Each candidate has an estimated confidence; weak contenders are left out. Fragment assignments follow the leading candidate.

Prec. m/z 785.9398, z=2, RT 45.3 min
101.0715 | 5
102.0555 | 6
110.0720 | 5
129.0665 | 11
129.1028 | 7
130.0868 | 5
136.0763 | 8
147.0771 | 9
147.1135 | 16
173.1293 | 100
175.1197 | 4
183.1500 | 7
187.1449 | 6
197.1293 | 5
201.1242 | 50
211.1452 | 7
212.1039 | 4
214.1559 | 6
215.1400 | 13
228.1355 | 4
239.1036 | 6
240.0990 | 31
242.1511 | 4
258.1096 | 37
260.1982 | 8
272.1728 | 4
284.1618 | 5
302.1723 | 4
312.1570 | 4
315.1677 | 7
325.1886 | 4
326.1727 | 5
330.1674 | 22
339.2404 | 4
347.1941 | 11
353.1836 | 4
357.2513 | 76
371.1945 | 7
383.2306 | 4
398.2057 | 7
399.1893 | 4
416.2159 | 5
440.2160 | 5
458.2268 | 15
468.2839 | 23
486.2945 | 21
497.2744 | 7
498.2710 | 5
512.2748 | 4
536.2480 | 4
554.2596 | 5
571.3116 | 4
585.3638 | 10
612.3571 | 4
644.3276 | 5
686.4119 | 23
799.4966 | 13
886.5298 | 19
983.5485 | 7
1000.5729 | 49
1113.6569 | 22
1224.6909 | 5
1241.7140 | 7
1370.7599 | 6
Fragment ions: y1 +K 147.11 | y2 +L 260.20 | y3 +P 357.25 | y4 +E 486.29 | y5 +V 585.36 | y6 +T 686.41 | y7 +L 799.50 | y8 +S 886.53 | y9 +N 1000.57 | y10 +I 1113.66 | y11 +Q 1241.71 | y12 +E 1370.76 | b2 +SI 201.12 | b3 +E 330.17 | b4 +Q 458.23 | b5 +I 571.31 | y1-H2O 129.10 | y1-NH3 130.09 | y3-H2O 339.24 | y4-H2O 468.28 | y9-NH3 983.55 | y11-NH3 1224.69 | y11-H2O^2 612.36 | b3-H2O 312.16 | b4-H2O 440.22 | a2 173.13 | a3 302.17 | internal-PL-CO 183.15 | internal-LT-CO 187.14 | internal-LT-H2O 197.13 | internal-PL 211.15 | internal-QI-CO 214.16 | internal-LT 215.14 | internal-IN 228.14 | internal-EQ-H2O 240.10 | internal-QI 242.15 | internal-EQ 258.11 | internal-INS 315.17 | internal-VEP 326.17 | internal-IEQ-H2O 353.18 | internal-IEQ 371.19 | internal-NSLT 416.22 | imm. Q 101.07 | imm. E 102.06
Match: SIEQINSLTVEPLK
Confidence: 0.99
Modifications: none
Calculated mass: 1569.8614 Da
Mass error: +2.3 ppm
Share of listed intensity explained: 86%
From protein: Titin (TTN, Q8WZ42)
Protein's organism: Homo sapiens
Order not shown by the fragments: S1-I2

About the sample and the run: This one is from Homo sapiens. The sample: clinical group: histologically normal; time: adult; material: heart; extract: basic reversed-phase peptide fractionation; method: basic reversed-phase fractionation, LTQ Orbitrap Velos; fraction: 26. Fragmentation type: HCD.